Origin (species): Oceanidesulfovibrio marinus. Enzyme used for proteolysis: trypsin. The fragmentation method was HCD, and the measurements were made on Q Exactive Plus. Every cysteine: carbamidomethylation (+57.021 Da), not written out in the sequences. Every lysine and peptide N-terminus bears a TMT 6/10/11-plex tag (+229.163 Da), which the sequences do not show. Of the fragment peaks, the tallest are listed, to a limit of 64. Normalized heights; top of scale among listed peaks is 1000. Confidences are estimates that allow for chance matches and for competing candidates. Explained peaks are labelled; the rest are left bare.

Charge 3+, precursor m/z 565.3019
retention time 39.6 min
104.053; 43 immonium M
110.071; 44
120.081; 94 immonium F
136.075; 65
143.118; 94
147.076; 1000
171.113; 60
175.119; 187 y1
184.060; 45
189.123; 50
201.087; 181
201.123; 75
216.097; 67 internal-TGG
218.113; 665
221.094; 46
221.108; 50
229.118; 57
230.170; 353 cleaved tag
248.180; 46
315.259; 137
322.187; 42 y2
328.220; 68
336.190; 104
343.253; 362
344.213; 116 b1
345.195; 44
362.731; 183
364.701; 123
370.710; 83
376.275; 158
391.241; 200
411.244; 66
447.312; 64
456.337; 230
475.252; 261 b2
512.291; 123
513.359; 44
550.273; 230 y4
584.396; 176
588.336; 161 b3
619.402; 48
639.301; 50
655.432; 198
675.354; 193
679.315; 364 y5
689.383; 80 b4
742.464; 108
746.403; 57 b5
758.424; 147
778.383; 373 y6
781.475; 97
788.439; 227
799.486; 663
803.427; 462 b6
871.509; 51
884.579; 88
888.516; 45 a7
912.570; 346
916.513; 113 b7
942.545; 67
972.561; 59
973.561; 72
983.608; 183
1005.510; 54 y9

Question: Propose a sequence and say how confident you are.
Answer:
- NMLTGGIVENNFR (prob. 99%)